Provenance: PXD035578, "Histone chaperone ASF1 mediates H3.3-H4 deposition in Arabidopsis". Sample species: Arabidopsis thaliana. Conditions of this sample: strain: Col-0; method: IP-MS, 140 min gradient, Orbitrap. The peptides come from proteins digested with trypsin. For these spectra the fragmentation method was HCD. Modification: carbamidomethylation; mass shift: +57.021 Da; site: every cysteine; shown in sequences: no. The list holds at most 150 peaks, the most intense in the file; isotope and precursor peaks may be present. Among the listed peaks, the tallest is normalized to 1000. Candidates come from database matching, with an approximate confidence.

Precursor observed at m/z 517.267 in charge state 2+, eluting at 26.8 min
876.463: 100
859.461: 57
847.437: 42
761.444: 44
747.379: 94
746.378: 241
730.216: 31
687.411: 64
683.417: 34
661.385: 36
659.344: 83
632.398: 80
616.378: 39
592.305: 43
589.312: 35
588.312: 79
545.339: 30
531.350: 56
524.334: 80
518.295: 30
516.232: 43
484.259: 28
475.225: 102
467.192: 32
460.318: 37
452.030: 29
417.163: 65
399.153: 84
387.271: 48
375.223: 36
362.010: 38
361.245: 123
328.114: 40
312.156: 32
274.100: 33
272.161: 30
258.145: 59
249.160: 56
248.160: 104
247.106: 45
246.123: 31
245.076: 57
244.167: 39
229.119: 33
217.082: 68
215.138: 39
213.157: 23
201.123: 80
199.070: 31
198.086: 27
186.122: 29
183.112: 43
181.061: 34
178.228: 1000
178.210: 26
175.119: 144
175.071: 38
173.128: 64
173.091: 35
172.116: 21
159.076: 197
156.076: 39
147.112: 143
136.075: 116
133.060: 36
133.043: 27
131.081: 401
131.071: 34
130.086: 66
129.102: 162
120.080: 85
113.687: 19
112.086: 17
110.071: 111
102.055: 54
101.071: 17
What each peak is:
y7: 746.378
y1: 175.119
y4: 475.225
y7 isotope: 747.379
y6: 659.344
y5: 588.312
y8: 859.461
imm E: 102.055
b2: 175.071
y5 isotope: 589.312
imm R-NH3: 112.086
First choice: SSISAIGNER
Match probability: 0.90
Runners-up: nothing close
Modified residues: none
Elemental formula: C41H72N14O17
Calculated mass: 1032.5200 Da
Cleavages seen: 6 of 9
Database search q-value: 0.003
Termini: one end was not made by the enzyme